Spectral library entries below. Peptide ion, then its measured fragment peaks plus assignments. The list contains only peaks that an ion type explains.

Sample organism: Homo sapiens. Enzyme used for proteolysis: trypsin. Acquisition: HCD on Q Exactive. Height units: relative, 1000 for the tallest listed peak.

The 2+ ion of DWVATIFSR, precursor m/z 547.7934
mz: 86.098, int: 1000 Imm-L/I; mz: 88.040, int: 49 a1; mz: 120.083, int: 292 Imm-F; mz: 175.121, int: 82 y1; mz: 274.123, int: 222 a2; mz: 284.104, int: 48 b2-H2O; mz: 302.117, int: 233 b2; mz: 392.193, int: 32 y3-NH3; mz: 401.183, int: 62 b3; mz: 623.359, int: 53 y5;
mz: 694.398, int: 251 y6; mz: 793.458, int: 181 y7
Assignment confidence: very high, 98%

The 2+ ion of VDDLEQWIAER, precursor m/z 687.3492
mz: 101.072, int: 635 Imm-Q; mz: 102.056, int: 289 Imm-E; mz: 175.121, int: 797 y1; mz: 187.109, int: 272 a2; mz: 215.103, int: 436 b2; mz: 304.165, int: 138 y2; mz: 330.132, int: 898 b3; mz: 375.207, int: 556 y3; mz: 488.293, int: 445 y4; mz: 674.367, int: 566 y5;
mz: 931.473, int: 1000 y7; mz: 1044.553, int: 215 y8; mz: 1274.614, int: 343 y10
Assignment confidence: very high, 99%